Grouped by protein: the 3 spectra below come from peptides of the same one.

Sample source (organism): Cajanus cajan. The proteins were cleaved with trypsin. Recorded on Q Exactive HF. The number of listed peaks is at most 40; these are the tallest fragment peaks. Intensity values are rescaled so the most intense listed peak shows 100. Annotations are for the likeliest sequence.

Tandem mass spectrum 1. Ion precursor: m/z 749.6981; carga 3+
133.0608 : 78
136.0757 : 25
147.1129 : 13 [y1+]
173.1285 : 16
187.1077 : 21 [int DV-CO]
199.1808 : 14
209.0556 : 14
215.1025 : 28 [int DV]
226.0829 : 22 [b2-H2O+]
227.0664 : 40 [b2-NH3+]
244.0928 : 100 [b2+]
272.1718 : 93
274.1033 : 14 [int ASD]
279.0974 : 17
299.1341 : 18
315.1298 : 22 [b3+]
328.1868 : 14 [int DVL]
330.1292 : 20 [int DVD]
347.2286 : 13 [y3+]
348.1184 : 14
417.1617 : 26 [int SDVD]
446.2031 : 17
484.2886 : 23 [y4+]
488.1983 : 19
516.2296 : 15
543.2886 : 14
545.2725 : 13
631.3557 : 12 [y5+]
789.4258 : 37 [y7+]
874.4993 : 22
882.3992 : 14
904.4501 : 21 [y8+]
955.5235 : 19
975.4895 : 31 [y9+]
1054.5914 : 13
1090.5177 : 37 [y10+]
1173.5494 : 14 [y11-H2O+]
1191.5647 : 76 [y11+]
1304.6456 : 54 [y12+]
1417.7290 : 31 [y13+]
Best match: DQASDVDVLLTDADGTFHSIK
Probability correct: 99%

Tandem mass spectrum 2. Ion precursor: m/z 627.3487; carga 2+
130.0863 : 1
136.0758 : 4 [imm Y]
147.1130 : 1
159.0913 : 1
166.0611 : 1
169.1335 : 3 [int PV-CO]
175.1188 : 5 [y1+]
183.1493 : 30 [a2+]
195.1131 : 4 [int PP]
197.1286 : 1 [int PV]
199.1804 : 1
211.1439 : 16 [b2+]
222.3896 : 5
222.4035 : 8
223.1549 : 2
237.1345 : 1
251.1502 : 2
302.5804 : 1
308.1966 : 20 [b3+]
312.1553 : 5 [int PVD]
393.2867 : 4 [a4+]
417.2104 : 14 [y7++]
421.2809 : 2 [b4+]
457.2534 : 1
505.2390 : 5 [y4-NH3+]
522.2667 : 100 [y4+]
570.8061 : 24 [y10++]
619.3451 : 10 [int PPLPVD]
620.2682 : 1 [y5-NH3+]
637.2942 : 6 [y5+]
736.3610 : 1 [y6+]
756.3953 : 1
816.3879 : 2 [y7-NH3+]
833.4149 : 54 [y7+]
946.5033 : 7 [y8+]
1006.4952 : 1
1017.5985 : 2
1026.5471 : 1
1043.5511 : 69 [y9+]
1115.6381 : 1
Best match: LPPLPVDPYSR
Probability correct: 99%

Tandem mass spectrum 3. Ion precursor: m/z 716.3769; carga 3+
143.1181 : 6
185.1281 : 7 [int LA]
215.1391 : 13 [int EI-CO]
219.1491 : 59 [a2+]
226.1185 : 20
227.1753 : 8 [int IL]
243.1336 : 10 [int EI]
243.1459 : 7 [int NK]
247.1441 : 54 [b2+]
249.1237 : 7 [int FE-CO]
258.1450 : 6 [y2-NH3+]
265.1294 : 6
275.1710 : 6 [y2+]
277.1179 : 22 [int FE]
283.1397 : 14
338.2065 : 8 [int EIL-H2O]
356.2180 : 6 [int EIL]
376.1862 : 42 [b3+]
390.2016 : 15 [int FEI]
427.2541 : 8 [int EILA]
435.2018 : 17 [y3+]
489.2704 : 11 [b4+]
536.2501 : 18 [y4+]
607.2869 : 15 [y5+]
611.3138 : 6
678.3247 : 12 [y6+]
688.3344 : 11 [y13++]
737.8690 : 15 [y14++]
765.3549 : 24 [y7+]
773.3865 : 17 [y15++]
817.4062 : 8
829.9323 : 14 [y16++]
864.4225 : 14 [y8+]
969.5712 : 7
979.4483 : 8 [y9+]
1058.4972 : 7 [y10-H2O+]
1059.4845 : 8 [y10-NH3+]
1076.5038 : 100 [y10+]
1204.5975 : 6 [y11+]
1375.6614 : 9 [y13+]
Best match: VFEILAVGNKPDVSAATC(cam)QK
Probability correct: 99%

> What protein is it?
Dolichyl-diphosphooligosaccharide--protein glycosyltransferase subunit 2 (KK1_041304, A0A151R4S8).

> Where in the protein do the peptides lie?
VFEILAVGNKPDVSAATCQK (55-74), DQASDVDVLLTDADGTFHSIK (139-159), LPPLPVDPYSR (588-598).

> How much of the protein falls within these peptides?
The peptides cover 52 of the 717 residues, i.e. 7%.